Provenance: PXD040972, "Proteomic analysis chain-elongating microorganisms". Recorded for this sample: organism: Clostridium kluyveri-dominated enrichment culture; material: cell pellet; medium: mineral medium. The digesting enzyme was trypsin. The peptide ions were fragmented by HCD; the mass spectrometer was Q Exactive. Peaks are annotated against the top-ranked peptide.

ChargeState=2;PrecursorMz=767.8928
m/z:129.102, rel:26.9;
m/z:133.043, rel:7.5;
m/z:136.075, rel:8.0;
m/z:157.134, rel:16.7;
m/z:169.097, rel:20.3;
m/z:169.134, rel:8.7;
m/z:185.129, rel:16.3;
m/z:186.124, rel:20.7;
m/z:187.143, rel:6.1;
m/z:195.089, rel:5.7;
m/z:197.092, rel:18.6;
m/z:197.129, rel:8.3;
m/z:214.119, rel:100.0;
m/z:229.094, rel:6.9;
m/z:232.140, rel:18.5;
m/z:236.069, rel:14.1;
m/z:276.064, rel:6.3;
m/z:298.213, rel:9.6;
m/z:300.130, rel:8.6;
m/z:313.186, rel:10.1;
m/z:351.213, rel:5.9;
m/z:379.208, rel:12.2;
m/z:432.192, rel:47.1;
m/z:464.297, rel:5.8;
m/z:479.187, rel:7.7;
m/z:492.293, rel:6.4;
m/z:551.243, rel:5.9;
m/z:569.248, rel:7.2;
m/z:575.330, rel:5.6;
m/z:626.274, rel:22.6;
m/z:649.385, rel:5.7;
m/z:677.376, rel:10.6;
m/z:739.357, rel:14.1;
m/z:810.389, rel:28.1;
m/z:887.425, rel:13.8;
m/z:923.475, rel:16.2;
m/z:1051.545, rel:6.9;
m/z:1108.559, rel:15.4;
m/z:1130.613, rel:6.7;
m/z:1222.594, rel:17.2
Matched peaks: y2 236.069, y4 432.192, y5 569.248, y6 626.274, y7 739.357, y8 810.389, y9 923.475, y11 1051.545, y12 1108.559, y13 1222.594, b2 214.119, b3 313.186, b2-NH3 197.092, a2 186.124, internal AI-CO 157.134, internal PV-CO 169.134, internal AI 185.129, internal GH 195.089, internal PV 197.129, internal NGG 229.094, internal IAL 298.213, internal NGGA 300.130, internal ALGH 379.208, imm. C(cam) 133.043
Top candidate: VNVNGGAIALGHPVGC[+57.0215]
Reliability: very high, 99%
Modified residues: carbamidomethylation on C16 | Mass error: -0.7 ppm | Intensity explained: 73% | Bonds covered: 11 of 15 | Measured neutral mass: 1533.771 Da | Cleavage: one end was not made by the enzyme | Residues whose order the peaks leave open: V1-N2, G6-A7, P13-V14, G15-C16